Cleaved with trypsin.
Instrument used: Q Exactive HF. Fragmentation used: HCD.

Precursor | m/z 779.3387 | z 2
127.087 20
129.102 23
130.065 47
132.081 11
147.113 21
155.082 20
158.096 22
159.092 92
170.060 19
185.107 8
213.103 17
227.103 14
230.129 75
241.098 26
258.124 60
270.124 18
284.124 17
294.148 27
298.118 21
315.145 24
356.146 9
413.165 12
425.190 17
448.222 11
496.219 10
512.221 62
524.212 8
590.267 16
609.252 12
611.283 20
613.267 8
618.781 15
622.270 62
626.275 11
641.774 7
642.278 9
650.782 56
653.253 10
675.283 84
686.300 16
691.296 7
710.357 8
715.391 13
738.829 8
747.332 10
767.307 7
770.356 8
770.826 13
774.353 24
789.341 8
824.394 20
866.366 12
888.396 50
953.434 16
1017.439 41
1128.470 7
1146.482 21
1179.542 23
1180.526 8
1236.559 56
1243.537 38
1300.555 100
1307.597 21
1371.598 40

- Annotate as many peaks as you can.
  147.11 y1, 294.15 y2, 425.19 y3, 512.22 y4, 675.28 y5, 774.35 y6, 888.40 y7, 1017.44 y8, 1146.48 y9, 1243.54 y10, 622.27 y10++, 1300.56 y11, 650.78 y11++, 1371.60 y12, 686.30 y12++, 258.12 b2, 315.15 b3, 129.10 y1-H2O, 448.22 y4-CH4SO, 611.28 y5-CH4SO, 710.36 y6-CH4SO, 824.39 y7-CH4SO, 953.43 y8-CH4SO, 1128.47 y9-H2O, 1179.54 y10-CH4SO, 590.27 y10-CH4SO++, 613.27 y10-H2O++, 1236.56 y11-CH4SO, 618.78 y11-CH4SO++, 641.77 y11-H2O++, 1307.60 y12-CH4SO, 767.31 b7-NH3, 866.37 b8-NH3, 230.13 a2, 770.83 precursor-NH3++, 127.09 int(GP-CO), 155.08 int(GP), 227.10 int(PE), 284.12 int(GPE), 356.15 int(PEE), 413.17 int(GPEE), 159.09 immonium W, 642.28 y11-H2O++ M+1

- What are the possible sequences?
  WAGPEENVYSMM[Oxidation]K
Match probability: 95%

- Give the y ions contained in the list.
  y1, y2, y3, y4, y5, y6, y7, y8, y9, y10, y11 and y12.

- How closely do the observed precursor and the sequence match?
  Theoretical m/z 779.3393; mass error -0.7 ppm.